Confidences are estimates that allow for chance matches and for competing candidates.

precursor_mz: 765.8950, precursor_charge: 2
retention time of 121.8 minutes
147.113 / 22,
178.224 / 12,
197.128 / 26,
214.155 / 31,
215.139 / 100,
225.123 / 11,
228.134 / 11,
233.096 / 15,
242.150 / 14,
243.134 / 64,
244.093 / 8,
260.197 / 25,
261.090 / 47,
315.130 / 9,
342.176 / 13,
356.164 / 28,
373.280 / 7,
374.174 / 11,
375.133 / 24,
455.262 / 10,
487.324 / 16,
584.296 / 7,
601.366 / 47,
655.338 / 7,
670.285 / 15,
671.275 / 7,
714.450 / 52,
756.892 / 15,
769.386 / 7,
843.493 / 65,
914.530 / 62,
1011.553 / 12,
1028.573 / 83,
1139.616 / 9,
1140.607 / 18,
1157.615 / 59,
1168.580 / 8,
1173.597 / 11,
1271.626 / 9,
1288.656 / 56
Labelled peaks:
* 147.113 = y1+
* 260.197 = y2+
* 373.280 = y3+
* 487.324 = y4+
* 601.366 = y5+
* 714.450 = y6+
* 843.493 = y7+
* 914.530 = y8+
* 1028.573 = y9+
* 1157.615 = y10+
* 1288.656 = y11+
* 243.134 = b2+
* 374.174 = b3+
* 1011.553 = y9-NH3+
* 1271.626 = y11-NH3+
* 225.123 = b2-H2O+
* 356.164 = b3-H2O+
* 670.285 = b6-H2O+
* 671.275 = b6-NH3+
* 215.139 = a2+
* 756.892 = prec-H2O++
* 228.134 = IN internal
* 233.096 = ME-CO internal
* 244.093 = EN internal
* 261.090 = ME internal
* 315.130 = ENA internal
* 342.176 = INN internal
* 375.133 = MEN internal
* 455.262 = INNI internal
Ranking:
- Q[Deamidated]IMENAEINNIIK, 0.99
Elemental formula: C65H111N17O23S
Calculated monoisotopic mass: 1529.7759 Da
Precursor error: -0.3 ppm
Bonds covered: 11 of 12
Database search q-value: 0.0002
Measured neutral mass: 1529.775 Da
Order not fixed by the main ion series: Q1-I2

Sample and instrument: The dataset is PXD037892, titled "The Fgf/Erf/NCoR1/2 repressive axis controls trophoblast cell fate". The specimen is from Mus musculus. Sample details: strain: TSGFP trophoblast stem cell line; material: trophoblast stem cells; genotype: Tbl1x-3xFlag overexpression; treatment: PD0325901; dose: 3 µM; extract: anti-FLAG co-immunoprecipitation of nuclear extract, on-bead digest; method: Orbitrap Fusion Lumos. Proteins were cut into peptides with trypsin. Peptides were fragmented with HCD.